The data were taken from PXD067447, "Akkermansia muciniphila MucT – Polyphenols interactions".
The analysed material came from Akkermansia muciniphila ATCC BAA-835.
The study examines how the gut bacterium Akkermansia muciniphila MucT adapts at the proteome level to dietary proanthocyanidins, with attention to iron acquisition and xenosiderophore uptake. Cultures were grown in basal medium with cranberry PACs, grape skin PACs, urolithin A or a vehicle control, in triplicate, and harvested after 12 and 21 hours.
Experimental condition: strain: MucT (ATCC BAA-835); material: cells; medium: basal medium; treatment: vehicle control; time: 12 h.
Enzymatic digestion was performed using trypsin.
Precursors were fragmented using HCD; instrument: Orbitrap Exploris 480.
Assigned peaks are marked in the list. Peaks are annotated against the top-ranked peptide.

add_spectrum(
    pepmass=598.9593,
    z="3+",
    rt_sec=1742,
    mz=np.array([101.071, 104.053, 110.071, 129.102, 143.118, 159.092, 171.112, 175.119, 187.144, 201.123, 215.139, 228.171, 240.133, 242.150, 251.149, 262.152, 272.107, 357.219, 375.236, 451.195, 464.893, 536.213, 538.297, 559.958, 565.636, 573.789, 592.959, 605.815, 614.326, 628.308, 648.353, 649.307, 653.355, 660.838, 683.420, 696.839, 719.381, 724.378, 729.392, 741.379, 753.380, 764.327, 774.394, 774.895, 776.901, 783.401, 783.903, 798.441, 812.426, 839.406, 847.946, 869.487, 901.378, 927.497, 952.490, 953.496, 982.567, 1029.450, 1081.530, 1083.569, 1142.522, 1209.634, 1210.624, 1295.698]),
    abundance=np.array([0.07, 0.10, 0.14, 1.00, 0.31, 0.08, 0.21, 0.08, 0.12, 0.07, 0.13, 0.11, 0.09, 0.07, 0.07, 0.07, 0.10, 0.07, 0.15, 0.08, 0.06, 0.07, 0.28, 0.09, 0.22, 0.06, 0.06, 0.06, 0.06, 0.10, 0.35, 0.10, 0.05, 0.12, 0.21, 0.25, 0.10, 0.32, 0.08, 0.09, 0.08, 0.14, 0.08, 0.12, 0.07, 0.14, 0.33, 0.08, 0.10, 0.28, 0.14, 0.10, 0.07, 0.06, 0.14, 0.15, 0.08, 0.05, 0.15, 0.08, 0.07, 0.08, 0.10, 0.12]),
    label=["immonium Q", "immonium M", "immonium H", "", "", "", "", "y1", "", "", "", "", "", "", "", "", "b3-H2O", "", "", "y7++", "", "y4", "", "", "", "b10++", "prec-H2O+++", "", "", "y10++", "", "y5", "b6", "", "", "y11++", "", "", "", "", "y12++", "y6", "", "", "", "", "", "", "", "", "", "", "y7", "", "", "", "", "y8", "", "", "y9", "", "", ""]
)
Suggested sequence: GTMIHLLQHDIECER (secure, 99%)
Mods: none
Chemical formula: C75H123N23O24S2
Theoretical neutral mass: 1793.8553 Da
Precursor mass error: +0.4 ppm
Intensity explained: 20%
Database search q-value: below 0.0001
Protein: Carbamoyl phosphate synthase large chain (carB, B2URJ1)
Precursor neutral mass: 1793.856 Da
Stretches of unproven order: G1-M3, E12-E14
Likely also present: VKEVQKEIDWYLSR (3+, m/z 598.33): b2 228.171, y2 262.152, y3 375.236, y4 538.297, y5 724.378, y6 839.406, y7 952.490, y8 1081.530, y9 1209.634